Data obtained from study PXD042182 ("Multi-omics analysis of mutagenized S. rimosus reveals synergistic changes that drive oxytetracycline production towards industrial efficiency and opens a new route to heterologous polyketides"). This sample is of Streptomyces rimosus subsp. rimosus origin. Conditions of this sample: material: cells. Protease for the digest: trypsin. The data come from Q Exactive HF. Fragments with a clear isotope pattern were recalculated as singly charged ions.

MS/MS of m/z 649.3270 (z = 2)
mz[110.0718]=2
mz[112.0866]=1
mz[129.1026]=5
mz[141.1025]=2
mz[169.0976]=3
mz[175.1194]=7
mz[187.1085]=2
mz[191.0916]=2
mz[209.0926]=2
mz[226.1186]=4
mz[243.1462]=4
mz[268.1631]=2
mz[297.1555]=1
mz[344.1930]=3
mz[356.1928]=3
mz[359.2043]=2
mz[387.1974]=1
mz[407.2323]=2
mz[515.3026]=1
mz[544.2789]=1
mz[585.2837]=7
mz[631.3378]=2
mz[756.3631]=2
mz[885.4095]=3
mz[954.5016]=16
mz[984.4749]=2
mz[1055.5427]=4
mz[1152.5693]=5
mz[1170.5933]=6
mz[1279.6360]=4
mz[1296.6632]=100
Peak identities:
mz,ion
112.09,immonium R-NH3
175.12,y1
226.12,b3
297.16,b4
359.20,y3
387.20,y6²⁺
515.30,y4
756.36,y6-NH3
885.41,y7-NH3
984.47,y8-NH3
1152.57,y10-NH3
Candidate sequences:
  GAPAVEEERPSR	fairly high
Formula: C53H88N18O20; Theoretical neutral mass: 1296.6422 Da; Bonds covered: 6 of 11; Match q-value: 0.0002; Protein: RNA helicase (cshA, A0ABY3Z3Z7); Protein's organism: Streptomyces rimosus